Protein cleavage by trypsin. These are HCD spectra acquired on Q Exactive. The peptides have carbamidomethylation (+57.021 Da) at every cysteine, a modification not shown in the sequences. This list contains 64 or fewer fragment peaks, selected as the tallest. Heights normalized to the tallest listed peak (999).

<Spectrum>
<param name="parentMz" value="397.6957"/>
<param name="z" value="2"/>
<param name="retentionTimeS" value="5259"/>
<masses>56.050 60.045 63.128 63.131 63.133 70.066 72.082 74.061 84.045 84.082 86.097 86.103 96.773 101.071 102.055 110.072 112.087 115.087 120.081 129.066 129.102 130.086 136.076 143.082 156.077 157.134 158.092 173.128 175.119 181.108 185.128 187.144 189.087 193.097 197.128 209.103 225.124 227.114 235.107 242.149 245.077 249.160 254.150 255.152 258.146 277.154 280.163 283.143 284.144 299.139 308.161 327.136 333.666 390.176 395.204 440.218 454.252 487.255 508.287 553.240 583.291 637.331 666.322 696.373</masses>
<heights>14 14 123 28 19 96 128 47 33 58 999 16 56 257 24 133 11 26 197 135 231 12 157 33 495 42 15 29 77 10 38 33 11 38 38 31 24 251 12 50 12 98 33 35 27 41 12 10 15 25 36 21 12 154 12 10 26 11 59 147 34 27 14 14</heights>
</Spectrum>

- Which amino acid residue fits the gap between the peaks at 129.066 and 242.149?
  Gap of 113.083 observed, consistent with residue mass 113.084 for leucine or isoleucine (L/I).

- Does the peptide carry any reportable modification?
  Nope.

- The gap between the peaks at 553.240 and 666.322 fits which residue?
  Gap of 113.082 observed, consistent with residue mass 113.084 for leucine or isoleucine (L/I).

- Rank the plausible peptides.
  #1 GALYYAH (probable)

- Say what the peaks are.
  imm(L/I) 86.097, y1 156.077, a2 101.071, y2 227.114, imm(Y) 136.076, y3 390.176, y4 553.240, b2 129.066, imm(H) 110.072, internal LY-28 249.160, b3 242.149, internal AL-28 157.134, internal LY 277.154, internal AL 185.128, y2-18 209.103, internal YY-28 299.139, internal YY 327.136, y5 666.322, y5(2+) 333.666, internal YA 235.107, internal LYY 440.218

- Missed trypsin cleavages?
  No missed sites.

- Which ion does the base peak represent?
  m/z 86.097 is identified as imm(L/I), representing the immonium ion of leucine or isoleucine.

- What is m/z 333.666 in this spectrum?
  mz=333.666; ion=y5(2+); description=the last 5 residues (LYYAH), charge 2+

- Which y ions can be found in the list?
  y1, y2, y3, y4 and y5.